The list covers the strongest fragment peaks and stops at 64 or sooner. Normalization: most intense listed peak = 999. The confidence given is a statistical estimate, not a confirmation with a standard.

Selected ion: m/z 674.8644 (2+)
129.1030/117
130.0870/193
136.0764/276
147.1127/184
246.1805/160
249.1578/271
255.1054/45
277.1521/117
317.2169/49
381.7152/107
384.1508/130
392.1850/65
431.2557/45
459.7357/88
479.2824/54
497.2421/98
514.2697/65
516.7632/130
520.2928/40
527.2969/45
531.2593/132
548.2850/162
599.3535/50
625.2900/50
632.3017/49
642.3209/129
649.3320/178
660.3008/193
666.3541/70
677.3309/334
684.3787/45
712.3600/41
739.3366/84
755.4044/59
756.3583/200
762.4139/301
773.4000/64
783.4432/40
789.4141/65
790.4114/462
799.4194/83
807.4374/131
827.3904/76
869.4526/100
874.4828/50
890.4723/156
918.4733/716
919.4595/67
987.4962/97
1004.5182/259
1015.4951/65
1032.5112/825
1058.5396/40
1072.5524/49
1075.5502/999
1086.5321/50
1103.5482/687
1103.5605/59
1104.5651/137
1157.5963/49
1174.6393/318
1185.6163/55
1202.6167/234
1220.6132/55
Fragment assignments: 129.1030 = y1-H2O | 130.0870 = y1-NH3 | 136.0764 = imm. Y | 147.1127 = y1 | 246.1805 = y2 | 249.1578 = a2 | 277.1521 = b2 | 317.2169 = y3 | 392.1850 = b3 | 431.2557 = y4 | 459.7357 = b7^2+ | 479.2824 = y8^2+ | 516.7632 = b8^2+ | 527.2969 = internal REIQ | 531.2593 = b4-NH3 | 548.2850 = b4 | 649.3320 = a5 | 660.3008 = b5-NH3 | 666.3541 = precursor-NH3^2+ | 677.3309 = b5 | 762.4139 = a6 | 783.4432 = y7-H2O | 790.4114 = b6 | 890.4723 = a7 | 918.4733 = b7 | 1004.5182 = a8 | 1015.4951 = b8-NH3 | 1032.5112 = b8 | 1075.5502 = a9 | 1086.5321 = b9-NH3 | 1103.5482 = b9 | 1202.6167 = b10
Plausible peptides:
- YIDREIQNAVK (confidence 99%)
Mods: none | Theoretical neutral mass: 1347.7147 Da | Share of listed intensity explained: 74% | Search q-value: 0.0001 | Order taken from the database: Y1-I2

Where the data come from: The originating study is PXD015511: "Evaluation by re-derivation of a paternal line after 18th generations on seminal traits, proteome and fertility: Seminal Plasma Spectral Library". The sample is from Oryctolagus cuniculus. Peptides were generated by digestion with trypsin. Instrument used: TripleTOF 5600.